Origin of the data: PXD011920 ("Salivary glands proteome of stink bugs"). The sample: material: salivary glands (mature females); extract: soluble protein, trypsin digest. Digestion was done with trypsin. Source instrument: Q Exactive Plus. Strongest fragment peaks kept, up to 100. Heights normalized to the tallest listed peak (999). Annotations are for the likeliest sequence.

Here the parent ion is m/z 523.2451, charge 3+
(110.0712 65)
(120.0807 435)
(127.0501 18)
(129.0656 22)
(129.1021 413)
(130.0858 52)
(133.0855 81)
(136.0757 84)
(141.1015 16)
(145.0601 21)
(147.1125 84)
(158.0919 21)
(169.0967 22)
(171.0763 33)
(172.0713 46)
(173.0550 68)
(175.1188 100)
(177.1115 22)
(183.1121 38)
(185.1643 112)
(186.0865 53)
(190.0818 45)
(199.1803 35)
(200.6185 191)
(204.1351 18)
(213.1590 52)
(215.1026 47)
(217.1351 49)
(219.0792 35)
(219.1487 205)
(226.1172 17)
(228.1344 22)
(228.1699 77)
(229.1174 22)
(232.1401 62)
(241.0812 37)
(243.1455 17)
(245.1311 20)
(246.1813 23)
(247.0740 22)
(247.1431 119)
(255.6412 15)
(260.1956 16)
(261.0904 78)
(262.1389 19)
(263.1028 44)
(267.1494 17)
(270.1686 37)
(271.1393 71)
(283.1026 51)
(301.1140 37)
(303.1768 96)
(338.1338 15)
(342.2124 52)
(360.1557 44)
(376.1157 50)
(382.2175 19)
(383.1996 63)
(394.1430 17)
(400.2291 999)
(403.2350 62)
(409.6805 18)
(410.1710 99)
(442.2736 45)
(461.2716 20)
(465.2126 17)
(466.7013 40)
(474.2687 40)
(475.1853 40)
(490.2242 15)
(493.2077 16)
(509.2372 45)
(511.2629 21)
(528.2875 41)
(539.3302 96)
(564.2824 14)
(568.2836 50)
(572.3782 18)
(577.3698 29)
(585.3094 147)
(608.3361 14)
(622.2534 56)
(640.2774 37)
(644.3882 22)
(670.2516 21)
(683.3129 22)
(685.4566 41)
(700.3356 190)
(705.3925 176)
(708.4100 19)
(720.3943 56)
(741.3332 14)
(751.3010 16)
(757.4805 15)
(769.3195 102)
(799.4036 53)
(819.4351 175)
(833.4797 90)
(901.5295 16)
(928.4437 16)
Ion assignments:
y1: 175.12
y2: 232.14
y3: 303.18
y4: 400.23
y4++: 200.62
y5: 528.29
y6: 585.31
y7: 700.34
y8: 799.40
y9: 928.44
y13+++: 490.22
b2: 247.14
b4: 509.24
b5: 640.28
b6: 769.32
y1-NH3: 158.09
y4-H2O: 382.22
y4-NH3: 383.20
y5-NH3: 511.26
y6-NH3: 568.28
y7-NH3: 683.31
a2: 219.15
int AG: 129.07
int PA-CO: 141.10
int DG-CO: 145.06
int PA: 169.10
int DG: 173.06
int GQ: 186.09
int VD: 215.10
int DM-CO: 219.08
int QP: 226.12
int EV: 229.12
int DM: 247.07
int ME: 261.09
int FD: 263.10
int DGQ: 301.11
int MEV: 360.16
int DME: 376.12
int FDM: 394.14
int FFD: 410.17
int DMEV: 475.19
F immonium: 120.08
Putative peptide: VFFDMEVDGQPAGR (confidence 0.99)
Modifications: none
Explained intensity: 57%
Bond coverage: 12 of 13